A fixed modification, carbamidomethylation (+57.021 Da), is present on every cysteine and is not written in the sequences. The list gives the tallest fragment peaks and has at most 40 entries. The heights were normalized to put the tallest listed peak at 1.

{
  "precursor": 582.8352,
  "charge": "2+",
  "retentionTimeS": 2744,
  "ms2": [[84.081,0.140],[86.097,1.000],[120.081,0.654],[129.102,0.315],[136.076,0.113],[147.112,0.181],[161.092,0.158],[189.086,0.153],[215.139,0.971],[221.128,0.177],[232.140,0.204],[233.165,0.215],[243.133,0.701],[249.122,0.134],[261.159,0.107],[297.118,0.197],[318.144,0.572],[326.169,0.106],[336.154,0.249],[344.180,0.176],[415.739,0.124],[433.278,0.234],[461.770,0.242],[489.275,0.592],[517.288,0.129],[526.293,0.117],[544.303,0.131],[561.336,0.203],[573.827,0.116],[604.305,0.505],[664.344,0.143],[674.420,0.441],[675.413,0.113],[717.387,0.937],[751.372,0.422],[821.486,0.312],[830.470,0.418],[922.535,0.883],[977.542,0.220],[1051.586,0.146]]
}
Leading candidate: LETFLQGTKK
Estimated confidence: 0.99
Lower-ranked matches: none close
Chemical formula: C53H89N13O16; Calculated mass: 1163.6550 Da; Bond coverage: 7 of 9; Precursor neutral mass: 1163.656 Da
Matched peaks: y1 +K at 147.112, y4 +GTK at 433.278, y5 +Q at 561.336, y6 +L at 674.420, y7 +F at 821.486, y8 +T at 922.535, y8++ at 461.770, y9 +E at 1051.586, y9++ at 526.293, b2 +LE at 243.133, b3 +T at 344.180, y1-H2O at 129.102, y5-NH3 at 544.303, y9-H2O++ at 517.288, b3-H2O at 326.169, a2 at 215.139, prec-H2O++ at 573.827, internal TF-CO at 221.128, internal FL-CO at 233.165, internal TF at 249.122, internal FL at 261.159, immonium K-NH3 at 84.081, immonium L/I at 86.097, immonium F at 120.081
Apparently also in the isolation window: STFIIDKEGR, 2+, precursor 583.31. Ions: b2 at 189.086, y2 at 232.140, b3 at 336.154, y4 at 489.275, y5 at 604.305, y6 at 717.387, y7 at 830.470, y8 at 977.542

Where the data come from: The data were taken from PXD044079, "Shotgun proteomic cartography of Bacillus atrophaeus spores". Sample species: Bacillus atrophaeus ATCC 9372. Sample conditions: strain: ATCC 9372; material: spores; extract: SDS-PAGE single band, trypsin digest. The digest was prepared with trypsin. Instrument = Q Exactive HF.